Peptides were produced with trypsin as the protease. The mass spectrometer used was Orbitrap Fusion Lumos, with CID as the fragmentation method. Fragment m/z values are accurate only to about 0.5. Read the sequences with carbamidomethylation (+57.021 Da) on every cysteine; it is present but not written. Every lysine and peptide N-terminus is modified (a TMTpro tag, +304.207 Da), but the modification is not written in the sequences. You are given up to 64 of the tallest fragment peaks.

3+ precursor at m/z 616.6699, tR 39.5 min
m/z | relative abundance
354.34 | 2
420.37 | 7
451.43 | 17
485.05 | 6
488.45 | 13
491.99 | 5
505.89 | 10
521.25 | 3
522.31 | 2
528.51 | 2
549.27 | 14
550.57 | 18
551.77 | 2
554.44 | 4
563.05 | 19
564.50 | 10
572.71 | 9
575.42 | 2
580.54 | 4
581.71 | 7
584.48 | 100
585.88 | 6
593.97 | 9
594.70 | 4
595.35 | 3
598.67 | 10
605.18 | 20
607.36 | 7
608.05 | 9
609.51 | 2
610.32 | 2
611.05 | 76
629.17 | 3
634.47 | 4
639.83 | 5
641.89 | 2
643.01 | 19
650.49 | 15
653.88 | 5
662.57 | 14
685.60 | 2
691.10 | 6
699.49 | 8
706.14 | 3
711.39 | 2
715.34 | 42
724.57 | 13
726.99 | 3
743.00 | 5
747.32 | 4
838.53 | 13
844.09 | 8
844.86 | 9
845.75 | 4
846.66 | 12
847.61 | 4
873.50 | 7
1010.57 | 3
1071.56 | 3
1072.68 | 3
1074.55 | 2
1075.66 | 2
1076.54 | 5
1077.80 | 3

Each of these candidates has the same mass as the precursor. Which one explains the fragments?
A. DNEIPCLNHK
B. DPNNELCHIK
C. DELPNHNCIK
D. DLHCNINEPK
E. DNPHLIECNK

Option C. For the b and y ions, the match counts are 7 for A, 7 for B, 17 for C, 6 for D and 6 for E.

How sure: high
Marked peaks:
451.43  y1
564.50  y2
724.57  y3
838.53  y4
488.45  y5 2+
593.97  y7 2+
650.49  y8 2+
715.34  y9 2+
420.37  b1
549.27  b2
662.57  b3
873.50  b5
1010.57  b6
505.89  b6 2+
563.05  b7 2+
643.01  b8 2+
699.49  b9 2+
611.05  precursor-H2O 3+